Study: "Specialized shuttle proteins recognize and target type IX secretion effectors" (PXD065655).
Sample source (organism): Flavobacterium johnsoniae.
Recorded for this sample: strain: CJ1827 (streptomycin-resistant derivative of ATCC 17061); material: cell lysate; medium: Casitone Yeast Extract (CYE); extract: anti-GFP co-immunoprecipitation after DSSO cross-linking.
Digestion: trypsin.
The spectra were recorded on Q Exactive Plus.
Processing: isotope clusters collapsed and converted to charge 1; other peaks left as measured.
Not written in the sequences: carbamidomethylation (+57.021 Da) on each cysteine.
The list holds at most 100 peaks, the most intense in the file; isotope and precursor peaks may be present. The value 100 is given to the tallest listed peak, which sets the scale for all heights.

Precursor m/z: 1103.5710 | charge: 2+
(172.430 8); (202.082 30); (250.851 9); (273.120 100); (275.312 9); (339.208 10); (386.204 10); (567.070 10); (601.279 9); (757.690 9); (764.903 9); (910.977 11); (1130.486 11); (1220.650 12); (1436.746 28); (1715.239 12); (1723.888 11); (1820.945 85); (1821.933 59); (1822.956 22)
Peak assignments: b3 = 273.120, y16 = 1820.945, b2 = 202.082, y12 = 1436.746, y16^2 = 910.977, y15 = 1723.888, b4 = 386.204
Call: SNALPSSLTDYLNSVEILNR, 90%
Chemical formula: C95H156N26O34; Theoretical neutral mass: 2205.1277 Da; Error: -0.1 ppm; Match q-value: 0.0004; Measured neutral mass: 2205.127 Da